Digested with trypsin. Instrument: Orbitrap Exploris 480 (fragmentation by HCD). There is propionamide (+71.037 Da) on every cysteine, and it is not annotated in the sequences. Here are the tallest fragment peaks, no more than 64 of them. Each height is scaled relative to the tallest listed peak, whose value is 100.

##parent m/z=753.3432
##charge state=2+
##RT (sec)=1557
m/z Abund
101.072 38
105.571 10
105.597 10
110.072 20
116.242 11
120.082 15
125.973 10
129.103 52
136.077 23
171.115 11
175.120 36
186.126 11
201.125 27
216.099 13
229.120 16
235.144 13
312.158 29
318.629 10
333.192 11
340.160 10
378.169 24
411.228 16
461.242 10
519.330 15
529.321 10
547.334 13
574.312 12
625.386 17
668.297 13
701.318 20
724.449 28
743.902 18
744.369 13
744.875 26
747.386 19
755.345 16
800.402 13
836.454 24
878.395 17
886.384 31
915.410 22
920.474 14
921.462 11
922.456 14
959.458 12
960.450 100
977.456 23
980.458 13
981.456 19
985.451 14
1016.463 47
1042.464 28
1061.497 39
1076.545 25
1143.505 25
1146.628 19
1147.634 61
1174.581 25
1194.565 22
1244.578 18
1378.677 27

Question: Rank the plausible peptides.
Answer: {"QSFTGVMSGSDAYR": "99%"}

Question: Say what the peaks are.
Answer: 101.072 a1 | 120.082 immonium F | 136.077 immonium Y | 175.120 y1 | 216.099 b2 | 378.169 y7++ | 668.297 y6 | 755.345 y7 | 886.384 y8 | 985.451 y9 | 1042.464 y10 | 1143.505 y11

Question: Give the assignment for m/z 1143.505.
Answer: Peak at m/z 1143.505, assigned y11: the last 11 residues (TGVMSGSDAYR), charge 1+.